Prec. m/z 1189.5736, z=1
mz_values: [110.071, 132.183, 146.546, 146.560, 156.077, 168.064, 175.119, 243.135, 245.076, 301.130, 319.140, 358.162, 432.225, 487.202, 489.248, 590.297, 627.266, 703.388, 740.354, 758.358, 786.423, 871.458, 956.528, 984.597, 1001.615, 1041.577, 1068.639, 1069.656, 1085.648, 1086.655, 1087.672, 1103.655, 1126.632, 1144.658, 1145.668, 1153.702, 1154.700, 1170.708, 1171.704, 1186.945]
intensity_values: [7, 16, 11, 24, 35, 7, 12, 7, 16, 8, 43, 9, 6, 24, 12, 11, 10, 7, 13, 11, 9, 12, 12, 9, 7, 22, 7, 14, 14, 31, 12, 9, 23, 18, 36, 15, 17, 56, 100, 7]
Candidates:
* DEIELTGIYH 99%
Modifications: none; Monoisotopic mass: 1188.5663 Da; Precursor error: +0.0 ppm; Matched intensity: 28%; Bond coverage: 8 of 9; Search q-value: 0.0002; Protein match: DNA replication licensing factor MCM2 (MCM2, P49736); Position in protein: 410-419; Organism: Homo sapiens; Order not fixed by the main ion series: D1-E2
Fragment assignments:
156.08 → y1
319.14 → y2
432.23 → y3
489.25 → y4
590.30 → y5
703.39 → y6
245.08 → b2
358.16 → b3
487.20 → b4
758.36 → b7
301.13 → y2-H2O
740.35 → b7-H2O
110.07 → H immonium

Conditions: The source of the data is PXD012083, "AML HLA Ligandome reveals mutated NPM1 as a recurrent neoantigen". The sample material stems from Homo sapiens. Sample conditions: clinical group: acute myeloid leukemia; extract: HLA-bound peptides (immunoprecipitation). Protease treatment was omitted before the peptides were measured. Fragmentation used: HCD.